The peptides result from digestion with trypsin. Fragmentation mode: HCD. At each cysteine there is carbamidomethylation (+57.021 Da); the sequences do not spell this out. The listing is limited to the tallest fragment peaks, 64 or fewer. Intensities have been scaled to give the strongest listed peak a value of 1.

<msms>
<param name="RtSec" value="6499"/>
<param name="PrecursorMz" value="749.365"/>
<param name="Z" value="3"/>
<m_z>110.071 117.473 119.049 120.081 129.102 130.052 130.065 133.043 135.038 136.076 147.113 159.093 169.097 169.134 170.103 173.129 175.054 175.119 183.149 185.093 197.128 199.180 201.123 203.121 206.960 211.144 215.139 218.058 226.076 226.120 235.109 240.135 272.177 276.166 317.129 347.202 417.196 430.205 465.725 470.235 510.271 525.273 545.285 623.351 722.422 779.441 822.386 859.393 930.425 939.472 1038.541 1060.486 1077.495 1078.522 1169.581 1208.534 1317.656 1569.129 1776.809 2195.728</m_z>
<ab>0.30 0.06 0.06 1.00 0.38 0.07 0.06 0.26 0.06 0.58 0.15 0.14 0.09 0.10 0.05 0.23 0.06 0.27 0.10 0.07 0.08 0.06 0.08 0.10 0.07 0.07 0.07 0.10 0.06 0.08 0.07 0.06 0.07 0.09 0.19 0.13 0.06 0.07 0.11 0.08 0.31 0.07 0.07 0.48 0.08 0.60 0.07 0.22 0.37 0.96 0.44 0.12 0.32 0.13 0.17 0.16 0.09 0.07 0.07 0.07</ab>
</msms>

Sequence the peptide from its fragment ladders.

A precursor at m/z 749.365 with charge 3+ means a neutral mass of 2245.073 Da.

y-ion series, C-terminus onward, starting at 19.018 (water plus a proton):
y1 175.119: +156.101 = R
y2 276.166: +101.047 = T
y3 347.202: +71.036 = A
y4 510.271: +163.069 = Y
y5 623.351: +113.080 = L/I
y6 722.422: +99.071 = V
y7 779.441: +57.019 = G
y8 939.472: +160.031 = C(+57.02)
y9 1038.541: +99.069 = V
y10 1169.581: +131.040 = M
Subtract the last y ion from the whole peptide (MH+): 1076.50 = an unread stretch

From a start of one proton (1.007), the b ions read from the N-terminal end:
b? 859.393: +858.386 = an unread stretch
b? 930.425: +71.032 = A
b? 1077.495: +147.070 = F
b? 1208.534: +131.039 = M

Together the steps give <858.386>AFMVCGVLYATR, with each open stretch written as its mass. Read L as L or I.

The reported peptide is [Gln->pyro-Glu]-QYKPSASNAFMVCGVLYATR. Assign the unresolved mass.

[Gln->pyro-Glu]-QYKPSASN weighs 858.387, for the gap of 858.386.
Peptide mass: 2245.066 Da (calculated).

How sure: 99%
Peaks accounted for: {"imm(F)": 120.081, "imm(C(cam))": 133.043, "imm(Y)": 136.076, "y1": 175.119, "int(PS)": 185.093, "int(CG)": 218.058, "int(YA)": 235.109, "y2": 276.166, "int(VCG)": 317.129, "y3": 347.202, "b8^2+": 430.205, "b9^2+": 465.725, "y8^2+": 470.235, "y4": 510.271, "y5": 623.351, "y6": 722.422, "y7": 779.441, "b8": 859.393, "b9": 930.425, "y8": 939.472, "y9": 1038.541, "b10-NH3": 1060.486, "b10": 1077.495, "y10": 1169.581, "b11": 1208.534}